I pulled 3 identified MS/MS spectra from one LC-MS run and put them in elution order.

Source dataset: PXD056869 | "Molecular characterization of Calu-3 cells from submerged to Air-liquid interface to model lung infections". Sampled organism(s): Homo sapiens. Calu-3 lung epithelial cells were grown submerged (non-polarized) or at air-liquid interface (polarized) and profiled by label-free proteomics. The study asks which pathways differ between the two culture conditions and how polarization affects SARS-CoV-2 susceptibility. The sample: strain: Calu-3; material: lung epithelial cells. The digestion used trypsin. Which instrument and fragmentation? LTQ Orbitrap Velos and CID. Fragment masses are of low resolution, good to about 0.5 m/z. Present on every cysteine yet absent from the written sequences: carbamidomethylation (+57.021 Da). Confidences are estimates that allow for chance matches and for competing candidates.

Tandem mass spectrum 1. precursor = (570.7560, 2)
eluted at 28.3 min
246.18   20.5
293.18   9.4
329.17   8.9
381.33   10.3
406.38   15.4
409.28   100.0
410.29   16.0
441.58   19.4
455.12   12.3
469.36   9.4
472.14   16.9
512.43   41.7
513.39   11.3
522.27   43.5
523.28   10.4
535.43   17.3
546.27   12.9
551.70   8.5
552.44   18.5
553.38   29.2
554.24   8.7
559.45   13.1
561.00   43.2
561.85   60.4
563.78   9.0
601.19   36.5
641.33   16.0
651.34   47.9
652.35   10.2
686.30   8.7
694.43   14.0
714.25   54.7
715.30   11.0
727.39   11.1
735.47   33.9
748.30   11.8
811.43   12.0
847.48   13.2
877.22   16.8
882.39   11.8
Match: EEACEIYAR
Assignment confidence: 99%
Elemental formula: C47H73N13O18S | Theoretical neutral mass: 1139.4917 Da | Error: +5.0 ppm | Protein match: Alpha-soluble NSF attachment protein (NAPA, P54920) | Protein's organism: Homo sapiens | Order not shown by the fragments: A8-R9
Peak labels: 246.18 [y2] | 406.38 [y6 2+] | 409.28 [y3] | 410.29 [y3 13C] | 472.14 [b4-H2O] | 522.27 [y4] | 523.28 [y4 13C] | 561.85 [prec-H2O 2+] | 601.19 [b5-H2O] | 651.34 [y5] | 652.35 [y5 13C] | 714.25 [b6-H2O] | 715.30 [b6-H2O 13C] | 811.43 [y6] | 882.39 [y7]

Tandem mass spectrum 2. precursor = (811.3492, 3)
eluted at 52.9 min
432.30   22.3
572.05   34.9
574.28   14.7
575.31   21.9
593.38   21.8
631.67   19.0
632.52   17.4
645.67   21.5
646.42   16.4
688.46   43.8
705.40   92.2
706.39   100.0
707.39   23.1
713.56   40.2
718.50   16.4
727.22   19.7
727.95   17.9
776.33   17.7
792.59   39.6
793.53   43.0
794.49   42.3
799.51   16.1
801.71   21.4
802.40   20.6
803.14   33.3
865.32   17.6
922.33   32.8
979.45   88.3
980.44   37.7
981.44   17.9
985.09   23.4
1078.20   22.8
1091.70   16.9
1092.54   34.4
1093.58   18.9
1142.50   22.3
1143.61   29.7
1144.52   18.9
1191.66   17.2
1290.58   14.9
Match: YSSEYHYVGGFYGGCNEALMK
Assignment confidence: 90%
Elemental formula: C109H150N26O34S2 | Theoretical neutral mass: 2431.0249 Da | Error: +0.4 ppm | Protein match: Dipeptidyl peptidase 1 (CTSC, P53634) | Protein's organism: Homo sapiens | Order not shown by the fragments: Y1-S2, S3-F11, N16-L19, M20-K21
Peak labels: 572.05 [y10 2+] | 574.28 [y5-NH3] | 645.67 [b11 2+ or y11 2+] | 705.40 [y6] | 718.50 [b12-H2O 2+] | 727.22 [b12 2+] | 865.32 [y7] | 922.33 [y8] | 979.45 [y9] | 980.44 [y9 13C] | 1078.20 [b19 2+] | 1091.70 [y19 2+] | 1142.50 [y10] | 1143.61 [b20 2+ or b10] | 1290.58 [b11]

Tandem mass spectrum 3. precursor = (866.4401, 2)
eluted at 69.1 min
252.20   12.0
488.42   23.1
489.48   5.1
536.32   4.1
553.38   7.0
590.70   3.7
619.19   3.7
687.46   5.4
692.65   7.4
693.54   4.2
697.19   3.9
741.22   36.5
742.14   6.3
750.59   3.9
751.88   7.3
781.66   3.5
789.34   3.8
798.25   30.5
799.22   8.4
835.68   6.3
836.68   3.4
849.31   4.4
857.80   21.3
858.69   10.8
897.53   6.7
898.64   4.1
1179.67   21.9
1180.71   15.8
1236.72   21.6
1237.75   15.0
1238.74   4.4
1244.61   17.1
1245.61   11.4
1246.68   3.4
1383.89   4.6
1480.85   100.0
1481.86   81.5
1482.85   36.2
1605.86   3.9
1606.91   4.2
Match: HNPFGPGQFFDLSIR
Assignment confidence: 99%
Elemental formula: C81H114N22O21 | Theoretical neutral mass: 1730.8529 Da | Error: +7.4 ppm | Protein match: Galectin-4 (LGALS4, P56470) | Protein's organism: Homo sapiens | Order not shown by the fragments: P6-Q8, F10-D11, L12-R15
Peak labels: 252.20 [b2] | 488.42 [y4] | 489.48 [y4 13C] | 536.32 [b5-NH3] | 553.38 [b5] | 619.19 [y11 2+] | 692.65 [y12 2+] | 741.22 [y13 2+] | 750.59 [y6] | 798.25 [y14 2+] | 857.80 [prec-H2O 2+] | 897.53 [y7] | 898.64 [y7 13C] | 1179.67 [y10] | 1180.71 [y10 13C] | 1236.72 [y11] | 1237.75 [y11 13C] | 1244.61 [b11] | 1245.61 [b11 13C] | 1383.89 [y12] | 1480.85 [y13] | 1481.86 [y13 13C]